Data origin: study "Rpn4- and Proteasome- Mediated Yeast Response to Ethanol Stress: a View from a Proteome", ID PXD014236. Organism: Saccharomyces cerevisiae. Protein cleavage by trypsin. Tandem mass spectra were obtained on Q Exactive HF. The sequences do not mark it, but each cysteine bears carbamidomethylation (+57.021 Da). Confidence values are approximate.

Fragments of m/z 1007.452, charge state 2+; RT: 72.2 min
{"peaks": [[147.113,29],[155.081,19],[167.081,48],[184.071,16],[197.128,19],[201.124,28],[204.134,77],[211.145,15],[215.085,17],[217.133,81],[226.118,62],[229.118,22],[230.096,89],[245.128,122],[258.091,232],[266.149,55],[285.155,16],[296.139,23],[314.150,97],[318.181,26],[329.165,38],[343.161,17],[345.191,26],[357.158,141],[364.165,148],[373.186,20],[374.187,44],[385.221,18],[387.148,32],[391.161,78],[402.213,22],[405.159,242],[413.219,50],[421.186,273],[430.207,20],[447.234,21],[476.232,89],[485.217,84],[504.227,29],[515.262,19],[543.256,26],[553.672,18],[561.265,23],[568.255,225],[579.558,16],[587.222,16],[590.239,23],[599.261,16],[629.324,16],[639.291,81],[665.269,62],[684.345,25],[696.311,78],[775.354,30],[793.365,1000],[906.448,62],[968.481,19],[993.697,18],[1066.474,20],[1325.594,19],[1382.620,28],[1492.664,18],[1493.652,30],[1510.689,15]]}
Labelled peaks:
y1	147.11
y2	204.13
y3	364.17
y4	421.19
y5	568.26
y6	639.29
y7	696.31
y8	793.37
y9	906.45
y10	1066.47
y13	1325.59
y14	1382.62
y15	1510.69
b2	245.13
b3	405.16
b4	504.23
y15-18	1492.66
y15-17	1493.65
b3-18	387.15
a2	217.13
a4	476.23
internal-PG	155.08
internal-IP	211.15
internal-PGA	226.12
internal-PC-28	230.10
internal-PC	258.09
internal-VQG	285.16
internal-PCV	357.16
internal-PGAF	373.19
internal-PGAFG	430.21
internal-PCVQ	485.22
internal-PGAFGC	590.24
internal-PCVQGG	599.26
Hits:
1) FPCVQGGTTCIPGAFGCGK [99%]
Elemental formula: C86H132N24O26S3
Calculated monoisotopic mass: 2012.8907 Da
Cleavages seen: 15 of 18
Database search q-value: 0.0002
Source protein: V-type proton ATPase catalytic subunit A (VMA1, P17255)
Organism: Saccharomyces cerevisiae
Neutral mass: 2012.889 Da
Stretches of unproven order: F1-P2, G7-T9